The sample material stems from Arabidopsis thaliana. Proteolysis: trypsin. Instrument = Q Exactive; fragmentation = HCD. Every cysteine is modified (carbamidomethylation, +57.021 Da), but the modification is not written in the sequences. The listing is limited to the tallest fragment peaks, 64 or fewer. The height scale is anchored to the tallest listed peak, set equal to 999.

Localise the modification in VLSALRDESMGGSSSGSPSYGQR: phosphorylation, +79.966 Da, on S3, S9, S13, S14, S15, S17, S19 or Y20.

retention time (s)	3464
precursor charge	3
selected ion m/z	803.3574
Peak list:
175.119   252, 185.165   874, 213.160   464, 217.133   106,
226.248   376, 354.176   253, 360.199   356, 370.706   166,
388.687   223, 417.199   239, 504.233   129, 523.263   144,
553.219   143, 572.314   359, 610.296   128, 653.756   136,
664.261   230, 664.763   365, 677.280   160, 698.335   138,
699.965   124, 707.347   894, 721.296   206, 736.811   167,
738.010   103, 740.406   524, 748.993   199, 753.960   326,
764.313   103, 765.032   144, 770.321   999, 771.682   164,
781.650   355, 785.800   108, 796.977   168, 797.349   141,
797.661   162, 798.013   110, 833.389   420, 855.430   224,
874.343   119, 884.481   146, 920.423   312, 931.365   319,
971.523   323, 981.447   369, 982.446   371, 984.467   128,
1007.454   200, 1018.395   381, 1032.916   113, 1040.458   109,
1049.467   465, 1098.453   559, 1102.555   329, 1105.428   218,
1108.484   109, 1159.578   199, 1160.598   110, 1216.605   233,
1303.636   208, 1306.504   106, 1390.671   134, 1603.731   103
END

Site assignment: S17 (VLSALRDESMGGSSSGS(ph)PSYGQR). Ion(s) y7 at 874.343 and y8 at 931.365: match for S17, no match for S15. Evidence: y6²⁺ at 354.176, y5 at 610.296 and y6 at 707.347. Fits S17. Does not fit S19. The ions y8 at 931.365, y9 at 1018.395 and b14 at 1390.671 fit S17 and not S14.

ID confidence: 0.99
Identified fragments: 175.12 = y1, 185.17 = a2, 213.16 = b2, 354.18 = y6²⁺, 360.20 = y3, 388.69 = y7-H3PO4²⁺, 417.20 = y8-H3PO4²⁺, 504.23 = y10-H3PO4²⁺, 523.26 = y4, 553.22 = y10²⁺, 610.30 = y5, 653.76 = y13²⁺, 707.35 = y6, 797.35 = precursor-H2O³⁺, 833.39 = y8-H3PO4, 874.34 = y7, 884.48 = b8, 920.42 = y9-H3PO4, 931.37 = y8, 971.52 = b9, 1007.45 = y10-H3PO4, 1018.40 = y9, 1049.47 = y21-H3PO4²⁺, 1098.45 = y21²⁺, 1102.56 = b10, 1105.43 = y10, 1159.58 = b11, 1216.61 = b12, 1303.64 = b13, 1306.50 = y13, 1390.67 = b14, 1603.73 = b17-H3PO4